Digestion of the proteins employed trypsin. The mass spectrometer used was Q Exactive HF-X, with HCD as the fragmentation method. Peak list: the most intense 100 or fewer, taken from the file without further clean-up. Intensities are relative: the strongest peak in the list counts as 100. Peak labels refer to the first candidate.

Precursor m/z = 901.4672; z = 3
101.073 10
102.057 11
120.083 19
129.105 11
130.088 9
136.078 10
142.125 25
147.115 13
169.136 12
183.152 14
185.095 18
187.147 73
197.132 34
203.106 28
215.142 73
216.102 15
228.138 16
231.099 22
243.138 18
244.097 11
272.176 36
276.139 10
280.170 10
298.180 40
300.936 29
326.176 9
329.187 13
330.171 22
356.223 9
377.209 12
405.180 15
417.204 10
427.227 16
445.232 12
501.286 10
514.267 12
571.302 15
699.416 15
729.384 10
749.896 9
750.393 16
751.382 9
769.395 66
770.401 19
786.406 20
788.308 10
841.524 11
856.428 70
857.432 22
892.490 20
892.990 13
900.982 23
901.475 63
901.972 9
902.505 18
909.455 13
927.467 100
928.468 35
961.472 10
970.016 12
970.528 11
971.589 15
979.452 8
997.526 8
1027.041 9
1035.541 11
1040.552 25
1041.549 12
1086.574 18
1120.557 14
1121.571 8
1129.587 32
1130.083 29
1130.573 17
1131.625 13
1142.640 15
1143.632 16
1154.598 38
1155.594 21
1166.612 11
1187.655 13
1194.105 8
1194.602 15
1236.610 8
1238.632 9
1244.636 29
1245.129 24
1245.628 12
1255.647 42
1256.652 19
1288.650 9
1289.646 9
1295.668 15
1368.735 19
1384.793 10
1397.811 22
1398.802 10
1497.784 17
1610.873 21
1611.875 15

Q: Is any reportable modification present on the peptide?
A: None to report.

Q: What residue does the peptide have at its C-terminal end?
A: Lysine, K.

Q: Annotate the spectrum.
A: 927.467 (y9); 187.147 (a2); 215.142 (b2); 856.428 (y8); 769.395 (y7); 901.475 (precursor+++); 1255.647 (y12); 298.180 (b3-H2O); 1154.598 (y11); 928.468 (y9 M+1); 197.132 (b2-H2O); 1129.587 (y21++); 1244.636 (y23++); 1130.083 (y21++ M+1); 203.106 (TT internal); 1040.552 (y10); 1245.129 (y23++ M+1); 231.099 (TE internal); 857.432 (y8 M+1); 1155.594 (y11 M+1); 1610.873 (y15); 1256.652 (y12 M+1); 770.401 (y7 M+1); 1368.735 (y13); 243.138 (LE internal); 185.095 (SP internal); 1497.784 (y14); 427.227 (b4-H2O); 228.138 (NI internal); 216.102 (NT internal); 1611.875 (y15 M+1); 1194.602 (y22++ M+1); 147.115 (y1); 329.187 (NTI internal); 909.455 (y9-H2O); 970.016 (y18++); 1245.628 (y23++ M+2); 514.267 (y4); 377.209 (y3); 445.232 (b4); 1041.549 (y10 M+1); 1035.541 (y19++); 129.105 (y1-H2O); 102.057 (E immonium); 356.223 (ILE internal); 130.088 (y1-NH3); 1238.632 (y12-NH3); 751.382 (y7-H2O); 1027.041 (y19-NH3++); 1194.105 (y22++); 979.452 (b9)

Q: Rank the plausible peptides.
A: ITTESTMNTILELTNIASPTGHTEK (99%)

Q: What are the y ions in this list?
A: y1, y3, y4, y7, y8, y9, y10, y11, y12, y13, y14, y15, y18, y19, y21, y22 and y23.

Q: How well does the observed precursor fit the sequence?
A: With a calculated m/z of 901.4566, the error comes to +11.7 ppm.

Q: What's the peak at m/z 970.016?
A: What appears at m/z 970.016 is y18++, namely the last 18 residues (NTILELTNIASPTGHTEK), charge 2+.